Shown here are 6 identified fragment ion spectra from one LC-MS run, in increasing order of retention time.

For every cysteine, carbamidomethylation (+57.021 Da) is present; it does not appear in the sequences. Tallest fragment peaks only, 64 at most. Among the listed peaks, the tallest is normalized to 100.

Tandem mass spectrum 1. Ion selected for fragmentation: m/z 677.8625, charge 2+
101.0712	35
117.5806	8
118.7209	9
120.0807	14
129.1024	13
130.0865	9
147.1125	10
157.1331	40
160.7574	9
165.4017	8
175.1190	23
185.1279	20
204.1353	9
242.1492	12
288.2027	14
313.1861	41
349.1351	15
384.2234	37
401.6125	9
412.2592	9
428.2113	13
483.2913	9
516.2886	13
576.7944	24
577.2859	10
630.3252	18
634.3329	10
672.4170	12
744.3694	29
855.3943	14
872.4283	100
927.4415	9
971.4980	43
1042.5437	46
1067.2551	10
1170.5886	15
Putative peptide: ALQAVQNNNNIR (firm, 99%)
Cleavages seen: 9 of 11
Protein: RecQ mediated genome instability protein 1 OB-fold domain-containing protein (AXG93_673s1240, A0A176WIJ2)
Peak annotations: 101.07 immonium Q | 157.13 a2 | 175.12 y1 | 185.13 b2 | 242.15 LQ internal | 288.20 y2 | 313.19 b3 | 384.22 b4 | 428.21 y7-NH3(2+) | 483.29 b5 | 516.29 y4 | 577.29 y10-NH3(2+) | 630.33 y5 | 744.37 y6 | 855.39 y7-NH3 | 872.43 y7 | 971.50 y8 | 1042.54 y9 | 1170.59 y10

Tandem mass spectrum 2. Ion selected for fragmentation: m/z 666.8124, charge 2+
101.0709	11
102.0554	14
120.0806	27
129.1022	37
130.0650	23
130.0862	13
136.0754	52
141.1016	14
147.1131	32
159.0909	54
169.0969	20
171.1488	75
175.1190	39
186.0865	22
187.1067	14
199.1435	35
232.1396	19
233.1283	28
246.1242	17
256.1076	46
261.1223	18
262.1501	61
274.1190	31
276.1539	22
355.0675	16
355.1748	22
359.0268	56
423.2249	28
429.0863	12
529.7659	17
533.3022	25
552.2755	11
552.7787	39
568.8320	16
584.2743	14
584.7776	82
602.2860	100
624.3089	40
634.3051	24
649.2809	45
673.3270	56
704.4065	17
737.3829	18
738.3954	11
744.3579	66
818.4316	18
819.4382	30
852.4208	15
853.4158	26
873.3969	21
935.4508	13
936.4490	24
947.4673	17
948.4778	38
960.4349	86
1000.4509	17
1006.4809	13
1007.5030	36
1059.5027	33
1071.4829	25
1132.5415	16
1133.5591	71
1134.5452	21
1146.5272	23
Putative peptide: WSVSEAAPAGDSR (firm, 99%)
Cleavages seen: 9 of 12
Peak annotations: 102.06 immonium E | 159.09 immonium W | 175.12 y1 | 246.12 a2 | 256.11 b2-H2O | 262.15 y2 | 274.12 b2 | 355.17 b3-H2O | 584.27 y6-H2O | 602.29 y6 | 673.33 y7 | 744.36 y8 | 873.40 y9 | 960.43 y10 | 1059.50 y11 | 1071.48 b11 | 1146.53 y12

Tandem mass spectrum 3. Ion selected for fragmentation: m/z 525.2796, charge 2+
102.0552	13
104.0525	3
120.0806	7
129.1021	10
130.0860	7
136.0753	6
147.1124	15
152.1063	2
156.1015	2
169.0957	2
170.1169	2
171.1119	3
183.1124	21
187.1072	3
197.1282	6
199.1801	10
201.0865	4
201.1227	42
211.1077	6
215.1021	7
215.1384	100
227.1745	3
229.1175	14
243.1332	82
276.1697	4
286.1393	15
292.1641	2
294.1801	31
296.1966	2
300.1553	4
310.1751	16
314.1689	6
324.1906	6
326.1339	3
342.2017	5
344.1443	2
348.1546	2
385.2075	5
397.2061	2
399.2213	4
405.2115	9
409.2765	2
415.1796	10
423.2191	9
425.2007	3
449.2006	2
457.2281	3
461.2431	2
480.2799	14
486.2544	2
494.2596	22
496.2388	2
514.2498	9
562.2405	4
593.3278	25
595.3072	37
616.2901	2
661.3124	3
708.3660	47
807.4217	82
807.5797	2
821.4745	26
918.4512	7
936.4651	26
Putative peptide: LEVDVAEFK (firm, 99%)
Cleavages seen: 8 of 8
Peak annotations: 102.06 immonium E | 120.08 immonium F | 129.10 y1-H2O | 130.09 y1-NH3 | 147.11 y1 | 171.11 VA internal | 187.11 VD-CO internal | 201.09 AE internal | 201.12 EV-CO internal | 211.11 EV-H2O internal | 215.10 VD internal | 215.14 a2 | 229.12 EV internal | 243.13 b2 | 276.17 y2-H2O | 286.14 DVA internal | 294.18 y2 | 300.16 VAE internal | 314.17 VDV internal | 324.19 b3-H2O | 326.13 EVD-H2O internal | 342.20 b3 | 344.14 EVD internal | 348.15 AEF internal | 385.21 VDVA internal | 405.21 y3-H2O | 415.18 DVAE internal | 423.22 y3 | 457.23 b4 | 494.26 y4 | 593.33 y5 | 807.42 y7 | 918.45 y8-H2O | 936.47 y8

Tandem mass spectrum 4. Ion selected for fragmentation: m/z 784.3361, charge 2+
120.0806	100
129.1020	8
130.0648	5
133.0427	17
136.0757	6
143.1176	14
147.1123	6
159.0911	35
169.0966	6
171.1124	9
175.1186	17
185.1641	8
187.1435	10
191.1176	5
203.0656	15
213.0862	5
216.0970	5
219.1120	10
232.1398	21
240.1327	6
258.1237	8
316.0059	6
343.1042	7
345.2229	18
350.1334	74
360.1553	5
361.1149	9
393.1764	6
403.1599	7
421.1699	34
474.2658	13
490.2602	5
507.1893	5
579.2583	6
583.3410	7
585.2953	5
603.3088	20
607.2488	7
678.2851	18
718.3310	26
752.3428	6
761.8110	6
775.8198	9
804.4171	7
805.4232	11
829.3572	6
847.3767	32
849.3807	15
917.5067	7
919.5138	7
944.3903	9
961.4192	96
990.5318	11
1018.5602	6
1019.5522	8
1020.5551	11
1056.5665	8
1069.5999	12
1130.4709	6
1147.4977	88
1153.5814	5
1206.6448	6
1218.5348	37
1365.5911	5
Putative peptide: SDFAWNEDEELGR (firm, 99%)
Cleavages seen: 11 of 12
Peak annotations: 120.08 immonium F | 143.12 LG-CO internal | 159.09 immonium W | 171.11 LG internal | 175.12 y1 | 191.12 FA-CO internal | 203.07 b2 | 219.11 FA internal | 232.14 y2 | 258.12 AW internal | 345.22 y3 | 350.13 b3 | 393.18 a4 | 403.16 b4-H2O | 421.17 b4 | 474.27 y4 | 579.26 a5 | 585.30 y5-H2O | 603.31 y5 | 607.25 b5 | 718.33 y6 | 775.82 p-NH3(2+) | 847.38 y7 | 944.39 y8-NH3 | 961.42 y8 | 1130.47 y9-NH3 | 1147.50 y9 | 1218.53 y10 | 1365.59 y11
Likely co-fragmented peptide: EACWTISNITAGNK (2+, m/z 782.88): 147.11 y1 | 361.11 b3 | 490.26 y5 | 804.42 y8 | 917.51 y9

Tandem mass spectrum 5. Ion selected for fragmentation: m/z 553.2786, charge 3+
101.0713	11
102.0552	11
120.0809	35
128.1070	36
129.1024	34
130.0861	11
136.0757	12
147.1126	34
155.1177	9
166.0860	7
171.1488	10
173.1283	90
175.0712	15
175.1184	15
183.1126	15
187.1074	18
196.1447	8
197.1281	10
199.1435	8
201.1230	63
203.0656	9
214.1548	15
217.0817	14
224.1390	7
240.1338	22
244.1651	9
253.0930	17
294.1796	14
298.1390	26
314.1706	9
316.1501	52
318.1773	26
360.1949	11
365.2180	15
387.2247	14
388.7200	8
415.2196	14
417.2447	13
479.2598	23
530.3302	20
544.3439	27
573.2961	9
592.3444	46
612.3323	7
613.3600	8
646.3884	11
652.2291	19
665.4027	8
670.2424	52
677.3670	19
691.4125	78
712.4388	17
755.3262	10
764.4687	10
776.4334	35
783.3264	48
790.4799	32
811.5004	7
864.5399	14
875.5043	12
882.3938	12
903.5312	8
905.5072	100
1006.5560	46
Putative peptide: DHTDSNIVVM[Oxidation]LVGNK (firm, 99%)
Cleavages seen: 9 of 14
Peak annotations: 129.10 y1-H2O | 130.09 y1-NH3 | 147.11 y1 | 253.09 b2 | 318.18 y3 | 360.19 VM[Oxidation]L internal | 388.72 y7(2+) | 417.24 y4 | 530.33 y5 | 652.23 b6-H2O | 670.24 b6 | 677.37 y6 | 712.44 y7-CH4SO | 755.33 a7 | 776.43 y7 | 783.33 b7 | 811.50 y8-CH4SO | 875.50 y8 | 882.39 b8
Likely co-fragmented peptide: VTDVVLNAFK (2+, m/z 553.31): 201.12 b2 | 294.18 y2 | 316.15 b3 | 365.22 y3 | 415.22 b4 | 479.26 y4 | 592.34 y5 | 691.41 y6 | 790.48 y7 | 905.51 y8 | 1006.56 y9

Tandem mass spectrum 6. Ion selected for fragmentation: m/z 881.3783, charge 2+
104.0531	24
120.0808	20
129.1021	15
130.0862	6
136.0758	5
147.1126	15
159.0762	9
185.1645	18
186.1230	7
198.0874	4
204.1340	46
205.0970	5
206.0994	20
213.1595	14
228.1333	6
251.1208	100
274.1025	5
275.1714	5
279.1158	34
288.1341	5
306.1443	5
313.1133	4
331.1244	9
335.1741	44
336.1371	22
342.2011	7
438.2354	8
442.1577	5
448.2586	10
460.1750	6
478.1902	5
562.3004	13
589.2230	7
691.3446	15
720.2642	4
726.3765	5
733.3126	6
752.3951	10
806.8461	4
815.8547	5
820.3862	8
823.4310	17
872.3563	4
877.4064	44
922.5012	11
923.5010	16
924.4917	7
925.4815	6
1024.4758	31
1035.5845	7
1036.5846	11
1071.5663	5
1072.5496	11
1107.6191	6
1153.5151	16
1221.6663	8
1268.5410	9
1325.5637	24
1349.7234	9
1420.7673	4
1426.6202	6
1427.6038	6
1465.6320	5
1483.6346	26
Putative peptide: MFGTGDEFGEENIMGK (firm, 99%)
Cleavages seen: 15 of 15
Protein: ArsA/GET3 Anion-transporting ATPase-like domain-containing protein (AXG93_4542s1390, A0A176W0L7)
Peak annotations: 104.05 immonium M | 120.08 immonium F | 129.10 y1-H2O | 130.09 y1-NH3 | 147.11 y1 | 159.08 GT internal | 186.12 y2-H2O | 204.13 y2 | 205.10 FG internal | 228.13 NI internal | 251.12 a2 | 274.10 TGD internal | 279.12 b2 | 288.13 FGT-H2O internal | 306.14 FGT internal | 331.12 GTGD internal | 335.17 y3 | 336.14 b3 | 448.26 y4 | 562.30 y5 | 691.34 y6 | 720.26 b7-H2O | 733.31 y14-H2O(2+) | 806.85 y15-H2O(2+) | 815.85 y15(2+) | 820.39 y7 | 877.41 y8 | 1024.48 y9 | 1153.52 y10 | 1268.54 y11 | 1325.56 y12 | 1426.62 y13 | 1465.63 y14-H2O | 1483.63 y14

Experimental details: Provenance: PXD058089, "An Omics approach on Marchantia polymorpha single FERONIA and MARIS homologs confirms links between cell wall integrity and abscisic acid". The material is from Marchantia polymorpha. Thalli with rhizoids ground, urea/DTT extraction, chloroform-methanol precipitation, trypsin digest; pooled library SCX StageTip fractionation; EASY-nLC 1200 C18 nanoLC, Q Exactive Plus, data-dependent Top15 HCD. Experimental condition: run type: fraction series; material: thallus with rhizoids; pooled conditions: Tak-1, Tak-2, Mpfer-1, Mpmri-1; extract: strong cation exchange fractionation; fraction: SCX fraction 5. Peptides were produced with trypsin as the protease. Acquisition: HCD on Q Exactive Plus.